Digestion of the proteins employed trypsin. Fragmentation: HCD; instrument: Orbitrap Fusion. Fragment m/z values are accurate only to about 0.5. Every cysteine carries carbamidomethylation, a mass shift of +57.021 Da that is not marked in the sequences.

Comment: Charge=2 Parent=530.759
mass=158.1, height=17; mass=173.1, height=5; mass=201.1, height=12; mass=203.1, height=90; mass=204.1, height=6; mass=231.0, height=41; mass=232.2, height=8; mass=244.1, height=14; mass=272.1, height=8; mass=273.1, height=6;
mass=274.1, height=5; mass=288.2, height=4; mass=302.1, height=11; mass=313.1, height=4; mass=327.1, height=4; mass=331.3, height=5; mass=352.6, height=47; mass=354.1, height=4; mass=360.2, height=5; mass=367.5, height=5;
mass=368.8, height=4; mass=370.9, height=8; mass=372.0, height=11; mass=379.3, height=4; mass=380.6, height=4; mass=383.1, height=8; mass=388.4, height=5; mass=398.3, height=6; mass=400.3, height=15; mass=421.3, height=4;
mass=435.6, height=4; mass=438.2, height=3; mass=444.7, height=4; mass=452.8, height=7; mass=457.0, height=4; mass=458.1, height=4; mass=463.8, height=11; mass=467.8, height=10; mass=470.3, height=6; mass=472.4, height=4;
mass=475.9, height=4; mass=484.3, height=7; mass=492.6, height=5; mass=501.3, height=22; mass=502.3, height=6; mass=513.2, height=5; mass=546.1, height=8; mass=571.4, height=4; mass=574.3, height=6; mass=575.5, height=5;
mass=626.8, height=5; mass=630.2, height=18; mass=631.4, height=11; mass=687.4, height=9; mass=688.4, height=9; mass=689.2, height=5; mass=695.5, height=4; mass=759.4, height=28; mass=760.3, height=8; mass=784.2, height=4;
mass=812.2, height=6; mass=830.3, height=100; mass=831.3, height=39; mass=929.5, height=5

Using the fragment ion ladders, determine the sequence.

The precursor m/z of 530.759 at charge 2+ translates to a neutral mass of 1059.503 Da.

Beginning at water plus a proton (19.018), read the y ions from the C-terminus:
y(n) 400.3: +381.3 = a stretch of undetermined residues
y(n) 501.3: +101.0 = T
y(n) 630.2: +128.9 = E
y(n) 759.4: +129.2 = E
y(n) 830.3: +70.9 = A
y(n) 929.5: +99.2 = V
From the last y ion up to MH+: 131.0 = M

b series | from N-terminus | start H+ (1.007):
b2 231.0: +230.0 = a gap (could be D + D, or E + T, or M + V, in either order)
b3 302.1: +71.1 = A

Sequence with mass gaps: MVAEET<381.3>.

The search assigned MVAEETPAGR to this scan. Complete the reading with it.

381.3: PAGR, 381.212 by calculation
Calculated mass 1059.502 Da; observed 1059.503 Da.

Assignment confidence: 99%
Assignments: {"y1-NH3": 158.1, "a2": 203.1, "b2": 231.0, "b3": 302.1, "y4-NH3": 383.1, "y4": 400.3, "y5-NH3": 484.3, "y5": 501.3, "y5 isotope": 502.3, "y6": 630.2, "y7": 759.4, "y7 isotope": 760.3, "y8": 830.3, "y8 isotope": 831.3, "y9": 929.5}